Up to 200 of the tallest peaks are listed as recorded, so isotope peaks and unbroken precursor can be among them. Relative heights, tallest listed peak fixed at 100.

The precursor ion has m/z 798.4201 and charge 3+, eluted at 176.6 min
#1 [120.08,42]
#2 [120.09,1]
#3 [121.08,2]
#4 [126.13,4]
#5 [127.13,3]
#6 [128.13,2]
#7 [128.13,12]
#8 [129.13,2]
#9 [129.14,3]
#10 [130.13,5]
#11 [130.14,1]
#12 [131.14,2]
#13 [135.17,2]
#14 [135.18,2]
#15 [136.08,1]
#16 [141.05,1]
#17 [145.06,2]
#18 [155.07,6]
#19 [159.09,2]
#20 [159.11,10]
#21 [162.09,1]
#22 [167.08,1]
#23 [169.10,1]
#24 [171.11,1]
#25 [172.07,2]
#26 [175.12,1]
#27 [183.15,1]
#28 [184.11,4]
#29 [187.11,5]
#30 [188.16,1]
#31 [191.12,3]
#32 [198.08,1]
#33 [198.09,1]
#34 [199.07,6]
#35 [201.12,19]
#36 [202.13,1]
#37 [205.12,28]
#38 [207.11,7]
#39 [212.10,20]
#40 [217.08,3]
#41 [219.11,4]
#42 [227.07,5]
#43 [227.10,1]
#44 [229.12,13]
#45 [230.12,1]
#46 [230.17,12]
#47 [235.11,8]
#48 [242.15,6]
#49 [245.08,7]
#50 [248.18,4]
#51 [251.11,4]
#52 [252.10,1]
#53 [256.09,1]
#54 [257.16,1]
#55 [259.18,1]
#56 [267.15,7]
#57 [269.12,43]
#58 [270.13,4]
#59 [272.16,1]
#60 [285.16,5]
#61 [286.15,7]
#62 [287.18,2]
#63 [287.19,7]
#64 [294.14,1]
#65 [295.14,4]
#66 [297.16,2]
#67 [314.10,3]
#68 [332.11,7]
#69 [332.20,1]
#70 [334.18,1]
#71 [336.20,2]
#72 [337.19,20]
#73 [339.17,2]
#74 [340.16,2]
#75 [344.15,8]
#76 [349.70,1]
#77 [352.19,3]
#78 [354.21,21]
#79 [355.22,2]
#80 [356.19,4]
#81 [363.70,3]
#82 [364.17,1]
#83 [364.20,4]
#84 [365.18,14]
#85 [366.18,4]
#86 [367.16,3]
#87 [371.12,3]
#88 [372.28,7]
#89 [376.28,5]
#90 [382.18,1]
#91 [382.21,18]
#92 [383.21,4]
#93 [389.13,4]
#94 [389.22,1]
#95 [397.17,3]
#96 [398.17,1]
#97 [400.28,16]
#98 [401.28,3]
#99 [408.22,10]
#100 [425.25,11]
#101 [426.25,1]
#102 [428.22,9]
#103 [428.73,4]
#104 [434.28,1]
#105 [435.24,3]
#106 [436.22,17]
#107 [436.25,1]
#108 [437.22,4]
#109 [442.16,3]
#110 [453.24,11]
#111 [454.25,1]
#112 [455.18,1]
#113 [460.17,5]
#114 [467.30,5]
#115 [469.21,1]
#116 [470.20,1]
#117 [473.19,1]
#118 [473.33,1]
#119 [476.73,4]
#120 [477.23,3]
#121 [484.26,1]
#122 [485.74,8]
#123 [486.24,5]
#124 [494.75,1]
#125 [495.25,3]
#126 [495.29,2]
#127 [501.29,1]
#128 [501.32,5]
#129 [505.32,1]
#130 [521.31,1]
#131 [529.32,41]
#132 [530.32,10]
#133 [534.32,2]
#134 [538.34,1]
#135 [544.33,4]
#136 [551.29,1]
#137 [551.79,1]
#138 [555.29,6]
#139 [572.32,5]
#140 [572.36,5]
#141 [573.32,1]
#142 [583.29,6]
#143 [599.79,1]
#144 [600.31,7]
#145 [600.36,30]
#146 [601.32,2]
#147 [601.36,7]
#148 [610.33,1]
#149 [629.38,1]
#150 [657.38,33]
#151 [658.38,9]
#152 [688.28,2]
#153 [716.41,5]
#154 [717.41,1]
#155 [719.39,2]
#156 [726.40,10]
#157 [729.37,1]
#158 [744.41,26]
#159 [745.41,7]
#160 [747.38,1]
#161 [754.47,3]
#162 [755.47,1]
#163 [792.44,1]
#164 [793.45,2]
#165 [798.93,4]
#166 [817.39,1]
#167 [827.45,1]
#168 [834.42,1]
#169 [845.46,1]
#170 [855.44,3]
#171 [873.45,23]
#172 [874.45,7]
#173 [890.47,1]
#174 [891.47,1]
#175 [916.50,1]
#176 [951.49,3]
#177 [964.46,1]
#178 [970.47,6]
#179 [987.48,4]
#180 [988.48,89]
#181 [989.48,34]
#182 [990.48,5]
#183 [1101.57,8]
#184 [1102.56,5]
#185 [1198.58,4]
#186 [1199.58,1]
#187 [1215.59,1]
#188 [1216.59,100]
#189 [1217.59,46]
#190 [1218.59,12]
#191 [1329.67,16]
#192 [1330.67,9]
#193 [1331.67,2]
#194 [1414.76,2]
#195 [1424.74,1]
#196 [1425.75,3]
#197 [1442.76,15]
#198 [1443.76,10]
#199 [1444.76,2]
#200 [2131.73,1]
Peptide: (+229.16)-GIEAGSEDIDILPNGLAFFSV
Estimated confidence: near certain, 99%
Not ruled out: n/a
Elemental formula: C106[13C]4H170N23[15N]O35
Share of listed intensity explained: 76%
Order not shown by the fragments: P13-F18, S20-V21
Peak labels: 205.12 is y(2), 352.19 is y(3), 951.49 is y(9), 287.19 is b(1), 400.28 is b(2), 529.32 is b(3), 600.36 is b(4), 657.38 is b(5), 744.41 is b(6), 873.45 is b(7), 988.48 is b(8), 1101.57 is b(9), 1216.59 is b(10), 1329.67 is b(11), 1442.76 is b(12), 187.11 is y(2)-H2O, 334.18 is y(3)-H2O, 726.40 is b(6)-H2O, 855.44 is b(7)-H2O, 970.47 is b(8)-H2O, 1198.58 is b(10)-H2O, 1424.74 is b(12)-H2O, 372.28 is a(2), 501.32 is a(3), 572.36 is a(4), 629.38 is a(5), 716.41 is a(6), 845.46 is a(7), 1414.76 is a(12), 145.06 is internal GS, 171.11 is internal GL, 172.07 is internal NG, 184.11 is internal PN-CO, 191.12 is internal AF-CO, 199.07 is internal SE-H2O, 201.12 is internal DI-CO, 207.11 is internal FS-CO, 212.10 is internal PN, 217.08 is internal SE, 219.11 is internal AF, 227.07 is internal ED-H2O, 229.12 is internal DI, 235.11 is internal FS, 242.15 is internal GLA, 245.08 is internal ED, 267.15 is internal FF-CO, 269.12 is internal PNG, 285.16 is internal NGL, 295.14 is internal FF, 314.10 is internal SED-H2O, 332.11 is internal SED, 332.20 is internal LAF, 344.15 is internal DID, 356.19 is internal NGLA, 366.18 is internal AFF, 382.21 is internal LPNG, 389.13 is internal GSED, 389.22 is internal GLAF, 453.24 is internal PNGLA, 473.19 is internal EDID, 600.31 is internal PNGLAF, 120.08 is immonium F, 230.17 is intact tag, 126.13 is tag reporter, 127.13 is tag reporter, 128.13 is tag reporter, 128.13 is tag reporter, 129.13 is tag reporter, 129.14 is tag reporter, 130.13 is tag reporter, 130.14 is tag reporter, 131.14 is tag reporter, 121.08 is immonium F isotope, 202.13 is internal DI-CO isotope, 230.12 is internal DI isotope, 270.13 is internal PNG isotope, 383.21 is internal LPNG isotope, 401.28 is b(2) isotope, 454.25 is internal PNGLA isotope, 530.32 is b(3) isotope, 601.32 is internal PNGLAF isotope, 601.36 is b(4) isotope, 658.38 is b(5) isotope, 717.41 is a(6) isotope, 745.41 is b(6) isotope, 874.45 is b(7) isotope, 989.48 is b(8) isotope, 990.48 is b(8) 2nd isotope, 1199.58 is b(10)-H2O isotope, 1217.59 is b(10) isotope, 1218.59 is b(10) 2nd isotope, 1330.67 is b(11) isotope, 1331.67 is b(11) 2nd isotope, 1443.76 is b(12) isotope, 1444.76 is b(12) 2nd isotope

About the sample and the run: Species: Homo sapiens. Sample conditions: material: lung tissue; clinical group: never-smoker lung adenocarcinoma without EGFR or ALK alteration; extract: tryptic peptides, high-pH reversed-phase fraction, global proteome; fraction: 10. For digestion, trypsin was used. The fragmentation method was HCD, and the measurements were made on Q Exactive.